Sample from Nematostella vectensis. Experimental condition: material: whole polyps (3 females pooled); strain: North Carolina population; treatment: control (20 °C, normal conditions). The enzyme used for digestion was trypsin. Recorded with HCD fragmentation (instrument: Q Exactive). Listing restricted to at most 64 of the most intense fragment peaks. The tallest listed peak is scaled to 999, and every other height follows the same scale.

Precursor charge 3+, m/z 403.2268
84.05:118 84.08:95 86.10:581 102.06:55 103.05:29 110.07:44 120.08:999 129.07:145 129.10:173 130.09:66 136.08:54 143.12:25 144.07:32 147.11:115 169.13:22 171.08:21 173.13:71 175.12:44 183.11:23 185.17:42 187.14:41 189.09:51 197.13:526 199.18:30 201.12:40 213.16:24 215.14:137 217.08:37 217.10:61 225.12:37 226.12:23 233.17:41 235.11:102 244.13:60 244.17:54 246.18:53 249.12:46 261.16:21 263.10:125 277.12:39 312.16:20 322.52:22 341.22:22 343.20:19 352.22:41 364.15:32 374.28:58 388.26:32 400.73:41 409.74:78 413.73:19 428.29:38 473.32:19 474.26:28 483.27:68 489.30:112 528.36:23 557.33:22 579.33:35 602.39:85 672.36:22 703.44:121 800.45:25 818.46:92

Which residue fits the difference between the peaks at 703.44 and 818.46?
Between the peaks lies a gap of 115.02, matching aspartate (D), for which the residue mass is 115.03.

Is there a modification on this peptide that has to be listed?
Modifications to report: none.

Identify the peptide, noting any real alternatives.
EIFDTLDKVK
Probability correct: 99%

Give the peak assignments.
imm. E-H2O (84.05), imm. K-NH3 (84.08), imm. L/I (86.10), a1 (102.06), imm. F (120.08), y1-H2O (129.10), y1-NH3 (130.09), y1 (147.11), a2 (215.14), b2-H2O (225.12), int IF-CO (233.17), int FD-CO (235.11), int DK (244.13), y2 (246.18), int IF (261.16), int FD (263.10), y8+++ (322.52), int DKV (343.20), y6++ (352.22), int FDT (364.15), y3 (374.28), y7-H2O++ (400.73), y7++ (409.74), y8-H2O++ (474.26), y8++ (483.27), y4 (489.30), y5 (602.39), y6 (703.44), y7-H2O (800.45), y7 (818.46)